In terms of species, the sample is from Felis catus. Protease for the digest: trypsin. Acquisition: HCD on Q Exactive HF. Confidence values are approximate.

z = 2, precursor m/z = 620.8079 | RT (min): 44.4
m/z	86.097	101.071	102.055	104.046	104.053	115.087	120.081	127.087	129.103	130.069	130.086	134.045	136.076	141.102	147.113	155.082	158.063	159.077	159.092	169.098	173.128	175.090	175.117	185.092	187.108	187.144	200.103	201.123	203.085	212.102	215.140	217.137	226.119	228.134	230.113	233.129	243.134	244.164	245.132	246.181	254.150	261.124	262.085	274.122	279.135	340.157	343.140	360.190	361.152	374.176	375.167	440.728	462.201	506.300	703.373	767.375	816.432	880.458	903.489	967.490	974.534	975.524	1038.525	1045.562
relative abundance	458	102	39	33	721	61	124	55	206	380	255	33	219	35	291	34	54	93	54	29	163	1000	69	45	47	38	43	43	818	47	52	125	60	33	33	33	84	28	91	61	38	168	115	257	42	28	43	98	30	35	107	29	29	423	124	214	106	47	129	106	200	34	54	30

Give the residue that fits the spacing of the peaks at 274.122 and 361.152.
With a residue mass of 87.032, serine (S) matches the gap of 87.030.

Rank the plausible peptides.
* MAASIM[Oxidation]NPYVK, probability 0.99

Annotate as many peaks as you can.
y1 +K (147.113) | y2 +V (246.181) | y4 +PY (506.300) | y6 +M[Oxidation]N (767.375) | y7 +I (880.458) | y7++ (440.728) | y8 +S (967.490) | y9 +A (1038.525) | b2 +MA (203.085) | b3 +A (274.122) | b4 +S (361.152) | y1-H2O (129.103) | y1-NH3 (130.086) | y6-CH4SO (703.373) | y8-CH4SO (903.489) | y9-CH4SO (974.534) | y10-CH4SO (1045.562) | b4-H2O (343.140) | a2 (175.090) | int(AS) (159.077) | int(SI-CO) (173.128) | int(SI) (201.123) | int(NP) (212.102) | int(AAS) (230.113) | int(IM[Oxidation]) (261.124) | int(M[Oxidation]N) (262.085) | int(PYV) (360.190) | int(IM[Oxidation]N) (375.167) | int(SIM[Oxidation]N) (462.201) | imm. L/I (86.097) | imm. M (104.053) | imm. Y (136.076)

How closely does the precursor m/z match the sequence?
That is an error of +1.7 ppm, since the calculated m/z is 620.8069.

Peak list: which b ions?
b2, b3 and b4.